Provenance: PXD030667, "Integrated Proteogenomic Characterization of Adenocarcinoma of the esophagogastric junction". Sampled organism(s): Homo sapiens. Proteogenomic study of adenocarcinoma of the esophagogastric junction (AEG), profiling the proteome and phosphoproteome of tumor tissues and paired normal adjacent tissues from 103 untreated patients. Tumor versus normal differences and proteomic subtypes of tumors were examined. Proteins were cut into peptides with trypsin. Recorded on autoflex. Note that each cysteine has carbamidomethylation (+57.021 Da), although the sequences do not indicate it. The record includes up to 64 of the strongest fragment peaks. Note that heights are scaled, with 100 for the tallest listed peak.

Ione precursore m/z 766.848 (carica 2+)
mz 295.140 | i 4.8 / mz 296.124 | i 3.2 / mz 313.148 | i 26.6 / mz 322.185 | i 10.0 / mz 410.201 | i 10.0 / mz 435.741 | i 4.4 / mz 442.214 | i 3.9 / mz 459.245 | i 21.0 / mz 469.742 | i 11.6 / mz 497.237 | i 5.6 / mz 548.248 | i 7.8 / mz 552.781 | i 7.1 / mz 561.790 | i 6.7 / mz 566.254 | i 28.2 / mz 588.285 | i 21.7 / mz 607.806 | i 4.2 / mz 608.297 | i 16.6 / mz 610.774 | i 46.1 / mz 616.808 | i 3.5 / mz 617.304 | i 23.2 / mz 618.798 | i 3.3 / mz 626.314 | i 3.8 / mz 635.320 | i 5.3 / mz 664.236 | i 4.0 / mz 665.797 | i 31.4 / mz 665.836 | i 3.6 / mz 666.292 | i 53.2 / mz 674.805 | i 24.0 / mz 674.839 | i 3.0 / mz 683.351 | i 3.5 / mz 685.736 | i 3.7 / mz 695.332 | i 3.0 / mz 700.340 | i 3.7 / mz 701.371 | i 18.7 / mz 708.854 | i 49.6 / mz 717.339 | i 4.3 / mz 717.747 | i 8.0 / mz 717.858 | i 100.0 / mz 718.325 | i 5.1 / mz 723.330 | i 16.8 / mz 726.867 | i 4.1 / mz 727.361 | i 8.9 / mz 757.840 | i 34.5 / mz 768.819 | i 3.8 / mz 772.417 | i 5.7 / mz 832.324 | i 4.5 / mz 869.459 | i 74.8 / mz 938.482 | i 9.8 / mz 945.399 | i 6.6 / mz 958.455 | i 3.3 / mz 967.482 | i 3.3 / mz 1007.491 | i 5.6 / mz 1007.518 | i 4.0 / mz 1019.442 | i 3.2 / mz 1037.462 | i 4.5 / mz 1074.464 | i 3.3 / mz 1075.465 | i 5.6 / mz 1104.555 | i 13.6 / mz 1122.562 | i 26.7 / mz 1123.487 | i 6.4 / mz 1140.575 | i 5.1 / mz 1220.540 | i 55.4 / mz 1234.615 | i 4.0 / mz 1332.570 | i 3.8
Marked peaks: {"322.185": "y2 +FR", "459.245": "y3 +H", "588.285": "y4 +E", "701.371": "y5 +L", "772.417": "y6 +A", "869.459": "y7 +P", "1123.487": "y9 +SS(ph)", "1220.540": "y10 +P", "610.774": "y10²⁺", "674.805": "y11²⁺ +Q", "723.330": "y12²⁺ +P", "313.148": "b3 +SPQ", "410.201": "b4 +P", "497.237": "b5 +S", "664.236": "b6 +S(ph)", "832.324": "b8 +PA", "945.399": "b9 +L", "1074.464": "b10 +E", "442.214": "y3-NH3", "683.351": "y5-H2O", "938.482": "y8-H3PO4", "1019.442": "y8-NH3", "469.742": "y8-H3PO4²⁺", "1122.562": "y10-H3PO4", "561.790": "y10-H3PO4²⁺", "665.797": "y11-H2O²⁺", "666.292": "y11-NH3²⁺", "295.140": "b3-H2O", "296.124": "b3-NH3", "566.254": "b6-H3PO4", "717.858": "p-H3PO4²⁺", "757.840": "p-H2O²⁺"}
Match: SPQPSS(ph)PALEHFR - almost certain
Molecular formula: C64H98N19O23P
Calculated monoisotopic mass: 1531.6821 Da
Explained intensity: 75%
Bond coverage: 11 of 12
Source protein: Transient receptor potential cation channel subfamily M member 4 (TRPM4, Q8TD43)
Protein's organism: Homo sapiens
Observed mass: 1531.681 Da